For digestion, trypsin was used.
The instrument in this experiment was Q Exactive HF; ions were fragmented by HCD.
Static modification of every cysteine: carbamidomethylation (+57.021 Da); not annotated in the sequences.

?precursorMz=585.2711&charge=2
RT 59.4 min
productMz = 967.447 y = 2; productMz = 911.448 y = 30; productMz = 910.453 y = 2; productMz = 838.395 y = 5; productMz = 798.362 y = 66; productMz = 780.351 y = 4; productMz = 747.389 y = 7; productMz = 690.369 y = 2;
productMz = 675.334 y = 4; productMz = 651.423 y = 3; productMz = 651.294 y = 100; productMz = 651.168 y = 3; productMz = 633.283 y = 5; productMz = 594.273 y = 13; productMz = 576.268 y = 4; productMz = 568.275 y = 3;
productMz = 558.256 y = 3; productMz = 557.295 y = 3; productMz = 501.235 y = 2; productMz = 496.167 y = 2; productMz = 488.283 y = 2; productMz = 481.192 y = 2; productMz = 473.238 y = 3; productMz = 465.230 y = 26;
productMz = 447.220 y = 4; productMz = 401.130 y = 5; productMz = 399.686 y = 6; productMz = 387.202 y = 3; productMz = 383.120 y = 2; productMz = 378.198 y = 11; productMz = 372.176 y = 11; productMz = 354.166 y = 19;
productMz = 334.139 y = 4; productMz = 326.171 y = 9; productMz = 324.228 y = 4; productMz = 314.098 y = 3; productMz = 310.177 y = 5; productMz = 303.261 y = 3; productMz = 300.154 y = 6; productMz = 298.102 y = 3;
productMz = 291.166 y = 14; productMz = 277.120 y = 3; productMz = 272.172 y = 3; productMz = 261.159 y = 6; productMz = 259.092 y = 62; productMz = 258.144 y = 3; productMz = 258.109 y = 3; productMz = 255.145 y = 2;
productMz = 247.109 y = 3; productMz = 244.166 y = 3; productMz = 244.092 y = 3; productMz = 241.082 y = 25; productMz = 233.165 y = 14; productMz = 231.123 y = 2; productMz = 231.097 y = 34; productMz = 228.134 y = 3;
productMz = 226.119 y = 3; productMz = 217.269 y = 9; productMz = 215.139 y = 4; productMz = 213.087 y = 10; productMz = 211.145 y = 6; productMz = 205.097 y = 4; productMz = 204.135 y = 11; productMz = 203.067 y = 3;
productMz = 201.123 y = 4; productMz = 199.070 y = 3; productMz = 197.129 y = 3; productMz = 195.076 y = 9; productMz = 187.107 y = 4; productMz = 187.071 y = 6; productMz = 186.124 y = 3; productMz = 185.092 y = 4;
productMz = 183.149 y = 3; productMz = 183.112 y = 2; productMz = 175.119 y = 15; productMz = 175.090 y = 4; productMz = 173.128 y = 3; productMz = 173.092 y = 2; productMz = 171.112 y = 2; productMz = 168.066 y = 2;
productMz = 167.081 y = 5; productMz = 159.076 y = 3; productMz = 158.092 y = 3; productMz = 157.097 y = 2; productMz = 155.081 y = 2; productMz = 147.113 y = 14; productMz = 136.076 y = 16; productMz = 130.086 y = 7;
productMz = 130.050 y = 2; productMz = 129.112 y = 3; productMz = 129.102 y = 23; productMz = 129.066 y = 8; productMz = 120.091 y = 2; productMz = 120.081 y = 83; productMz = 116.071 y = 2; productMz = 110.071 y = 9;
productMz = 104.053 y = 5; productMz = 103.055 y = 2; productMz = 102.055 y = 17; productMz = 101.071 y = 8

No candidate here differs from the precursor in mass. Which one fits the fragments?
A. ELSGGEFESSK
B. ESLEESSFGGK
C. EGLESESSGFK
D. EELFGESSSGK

D = EELFGESSSGK. b and y ions with a match: 1 for A, 3 for B, 3 for C and 13 for D.

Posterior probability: 99%
Fragment annotation:
| m/z | ion |
|---|---|
| 147.113 | y1 |
| 204.135 | y2 |
| 291.166 | y3 |
| 378.198 | y4 |
| 465.230 | y5 |
| 594.273 | y6 |
| 651.294 | y7 |
| 798.362 | y8 |
| 399.686 | y8 2+ |
| 911.448 | y9 |
| 259.092 | b2 |
| 372.176 | b3 |
| 576.268 | b5 |
| 129.102 | y1-H2O |
| 130.086 | y1-NH3 |
| 186.124 | y2-H2O |
| 187.107 | y2-NH3 |
| 447.220 | y5-H2O |
| 633.283 | y7-H2O |
| 780.351 | y8-H2O |
| 241.082 | b2-H2O |
| 354.166 | b3-H2O |
| 501.235 | b4-H2O |
| 558.256 | b5-H2O |
| 102.055 | a1 |
| 231.097 | a2 |
| 159.076 | int. GE-CO |
| 187.071 | int. GE |
| 205.097 | int. FG |
| 233.165 | int. LF-CO |
| 261.159 | int. LF |
| 334.139 | int. FGE |
| 120.081 | immonium F |